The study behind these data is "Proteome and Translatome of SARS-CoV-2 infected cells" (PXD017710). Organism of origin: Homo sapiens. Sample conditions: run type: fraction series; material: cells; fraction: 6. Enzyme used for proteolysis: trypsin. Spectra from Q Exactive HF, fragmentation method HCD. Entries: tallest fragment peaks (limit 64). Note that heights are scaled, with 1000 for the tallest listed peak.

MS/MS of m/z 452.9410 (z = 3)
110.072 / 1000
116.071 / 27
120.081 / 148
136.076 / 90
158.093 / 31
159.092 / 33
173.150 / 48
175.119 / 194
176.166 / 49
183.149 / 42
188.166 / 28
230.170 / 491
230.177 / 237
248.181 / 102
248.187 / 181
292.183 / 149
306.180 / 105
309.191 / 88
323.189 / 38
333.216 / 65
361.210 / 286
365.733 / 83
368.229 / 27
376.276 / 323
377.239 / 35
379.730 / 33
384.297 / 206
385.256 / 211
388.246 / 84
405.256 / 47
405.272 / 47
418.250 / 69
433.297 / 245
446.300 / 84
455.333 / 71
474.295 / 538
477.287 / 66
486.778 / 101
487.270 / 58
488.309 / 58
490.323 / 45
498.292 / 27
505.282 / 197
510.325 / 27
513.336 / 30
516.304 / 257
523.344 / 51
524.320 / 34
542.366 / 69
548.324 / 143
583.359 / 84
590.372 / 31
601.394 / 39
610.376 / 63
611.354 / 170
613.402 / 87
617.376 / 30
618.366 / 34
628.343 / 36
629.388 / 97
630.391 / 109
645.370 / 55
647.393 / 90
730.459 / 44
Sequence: (+229.16)-MLHVVDGK(+229.16) - 0.99
PTMs: a TMT 6/10/11-plex tag on the N-terminus and a TMT 6/10/11-plex tag on K8
Monoisotopic mass: 1355.8001 Da
Precursor error: +0.8 ppm
Intensity explained: 49%
Source protein: Ubiquitin carboxyl-terminal hydrolase 32 (USP32, Q8NFA0)
Interpreted peaks: {"110.072": "imm H", "230.170": "intact tag", "306.180": "b3 2+", "333.216": "a1", "361.210": "b1", "376.276": "y1", "433.297": "y2", "446.300": "a2", "474.295": "b2", "548.324": "y3", "583.359": "a3", "611.354": "b3", "629.388": "y4-H2O", "647.393": "y4"}